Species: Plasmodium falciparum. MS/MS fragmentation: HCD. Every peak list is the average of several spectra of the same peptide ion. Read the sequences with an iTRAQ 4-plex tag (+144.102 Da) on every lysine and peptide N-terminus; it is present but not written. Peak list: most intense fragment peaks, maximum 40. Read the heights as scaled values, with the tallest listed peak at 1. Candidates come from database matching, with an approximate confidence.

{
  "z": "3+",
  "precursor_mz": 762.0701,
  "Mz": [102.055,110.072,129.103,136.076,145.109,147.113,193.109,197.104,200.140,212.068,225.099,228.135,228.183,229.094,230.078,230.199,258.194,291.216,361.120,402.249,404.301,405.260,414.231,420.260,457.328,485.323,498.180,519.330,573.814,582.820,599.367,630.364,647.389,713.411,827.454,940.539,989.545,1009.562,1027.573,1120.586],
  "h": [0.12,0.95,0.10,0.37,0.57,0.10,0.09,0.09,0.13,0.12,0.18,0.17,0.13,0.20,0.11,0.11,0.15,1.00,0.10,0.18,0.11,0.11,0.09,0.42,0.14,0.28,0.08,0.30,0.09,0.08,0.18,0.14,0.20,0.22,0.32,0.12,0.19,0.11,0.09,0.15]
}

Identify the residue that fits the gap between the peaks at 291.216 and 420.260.
A difference of 129.044 is observed; it matches glutamate (E), residue mass 129.043.

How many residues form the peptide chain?
Peptide length = 17 residues.

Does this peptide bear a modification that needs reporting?
No, none.

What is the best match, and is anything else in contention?
1. ININNNISHMNDIQVEK [very strong, 99%]

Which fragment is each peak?
mz,ion
102.055,E immonium
110.072,H immonium
145.109,whole tag
197.104,internal-SH-28
200.140,internal-NI-28
225.099,internal-SH
228.135,internal-NI
229.094,internal-NN
230.078,internal-ND
230.199,a1
258.194,b1
291.216,y1
361.120,internal-MND
402.249,y2-18
420.260,y2
457.328,a3
485.323,b3
498.180,internal-HMND
519.330,y3
573.814,b9-18^2+
582.820,b9^2+
599.367,b4
630.364,y4-17
647.389,y4
713.411,b5
827.454,b6
940.539,b7
989.545,y7
1009.562,b8-18
1027.573,b8
1120.586,y8